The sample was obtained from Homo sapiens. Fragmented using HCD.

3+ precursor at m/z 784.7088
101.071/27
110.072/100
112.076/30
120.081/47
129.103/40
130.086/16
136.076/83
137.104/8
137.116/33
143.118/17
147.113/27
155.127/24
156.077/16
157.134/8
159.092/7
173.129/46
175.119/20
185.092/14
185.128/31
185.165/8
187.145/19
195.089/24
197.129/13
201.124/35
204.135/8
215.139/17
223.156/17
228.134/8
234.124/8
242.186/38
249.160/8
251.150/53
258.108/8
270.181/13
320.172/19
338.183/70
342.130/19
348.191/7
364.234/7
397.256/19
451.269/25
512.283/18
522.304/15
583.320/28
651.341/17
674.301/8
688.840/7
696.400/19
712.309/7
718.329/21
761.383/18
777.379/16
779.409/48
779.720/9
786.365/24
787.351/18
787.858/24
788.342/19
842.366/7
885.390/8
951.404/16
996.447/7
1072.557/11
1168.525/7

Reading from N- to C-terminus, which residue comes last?
The residue is lysine (K).

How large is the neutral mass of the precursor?
2351.105 Da, obtained as 3 × (m/z − 1.00728).

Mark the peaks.
147.113  y(1) +K
397.256  y(3) +HI
512.283  y(4) +D
583.320  y(5) +A
696.400  y(6) +L
1072.557  y(9) +TM[+15.9949]Q
674.301  y(11)²⁺ +DC[+57.0215]
787.351  y(13)²⁺ +PE
951.404  y(16)²⁺ +AEQ
201.124  b(2) +SI
338.183  b(3) +H
451.269  b(4) +L
522.304  b(5) +A
651.341  b(6) +E
779.409  b(7) +Q
885.390  b(15)²⁺
129.103  y(1)-H2O
130.086  y(1)-NH3
242.186  y(2)-H2O
842.366  y(14)-H2O²⁺
320.172  b(3)-H2O
761.383  b(7)-H2O
173.129  a(2)
157.134  int. LA-CO
185.128  int. LA
223.156  int. IH-CO
251.150  int. IH
258.108  int. EQ
342.130  int. PED
364.234  int. IHL
101.071  imm Q
110.072  imm H
787.858  y(13)²⁺ 13C

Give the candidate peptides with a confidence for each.
SIHLAEQPEDC[+57.0215]TM[+15.9949]QLADHIK [99%]

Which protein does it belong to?
Dynactin subunit 1 (DCTN1, Q14203), residues 732 to 751.

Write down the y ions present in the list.
y1, y3, y4, y5, y6, y9, y11, y13 and y16.

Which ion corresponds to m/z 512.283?
m/z 512.283 is y(4): the last 4 residues (DHIK), charge 1+.